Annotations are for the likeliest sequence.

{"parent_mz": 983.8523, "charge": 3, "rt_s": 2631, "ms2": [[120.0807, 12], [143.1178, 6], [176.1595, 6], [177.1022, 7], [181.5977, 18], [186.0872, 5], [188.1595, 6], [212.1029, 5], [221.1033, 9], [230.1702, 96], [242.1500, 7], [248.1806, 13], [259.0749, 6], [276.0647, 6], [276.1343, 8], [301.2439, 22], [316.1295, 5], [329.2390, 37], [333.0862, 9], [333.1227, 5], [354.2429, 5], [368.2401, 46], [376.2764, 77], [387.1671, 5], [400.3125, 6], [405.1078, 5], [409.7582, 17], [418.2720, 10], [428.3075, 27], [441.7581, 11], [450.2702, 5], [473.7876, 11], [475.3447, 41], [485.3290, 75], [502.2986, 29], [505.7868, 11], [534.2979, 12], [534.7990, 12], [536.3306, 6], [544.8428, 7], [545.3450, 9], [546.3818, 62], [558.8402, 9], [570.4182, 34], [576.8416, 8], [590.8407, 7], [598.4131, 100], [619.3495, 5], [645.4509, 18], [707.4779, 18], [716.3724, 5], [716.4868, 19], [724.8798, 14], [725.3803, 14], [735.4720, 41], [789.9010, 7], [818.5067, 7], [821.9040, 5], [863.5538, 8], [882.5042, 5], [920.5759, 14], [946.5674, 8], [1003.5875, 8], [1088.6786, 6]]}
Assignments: 120.0807 (imm(F)); 186.0872 (internal-QG); 230.1702 (whole tag); 242.1500 (internal-LQ); 276.0647 (internal-C[Carbamidomethyl]D); 276.1343 (internal-GFA); 301.2439 (a1); 329.2390 (b1); 333.0862 (internal-GC[Carbamidomethyl]D); 333.1227 (internal-M[Oxidation]QG); 368.2401 (b5 2+); 376.2764 (y1); 400.3125 (a2); 405.1078 (internal-C[Carbamidomethyl]DE); 428.3075 (b2); 441.7581 (b6 2+); 475.3447 (y2); 485.3290 (b3); 505.7868 (b7 2+); 534.2979 (b8 2+); 534.7990 (b8 2+ 13C); 546.3818 (y3); 570.4182 (a4); 590.8407 (b9 2+); 598.4131 (b4); 619.3495 (b10 2+); 645.4509 (y4); 707.4779 (a5); 716.4868 (y5); 735.4720 (b5); 818.5067 (b6-CH4SO); 863.5538 (y6); 882.5042 (b6); 920.5759 (y7); 946.5674 (b7-CH4SO); 1003.5875 (b8-CH4SO)
What it could be:
  [TMT6plex]-VVGIHM[Oxidation]QGIGC[Carbamidomethyl]DEM[Oxidation]LQGFAVAVK[TMT6plex]: 0.99
Explained intensity: 78% | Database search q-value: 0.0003 | Source protein: Glutathione reductase (Gsr, P70619) | Taxon: Rattus norvegicus | Neutral mass: 2948.535 Da

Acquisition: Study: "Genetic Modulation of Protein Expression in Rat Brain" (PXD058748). The analysed material came from Rattus norvegicus. Recorded for this sample: material: whole brain. The digestion used trypsin. Note that the data were acquired on Orbitrap Fusion with HCD fragmentation.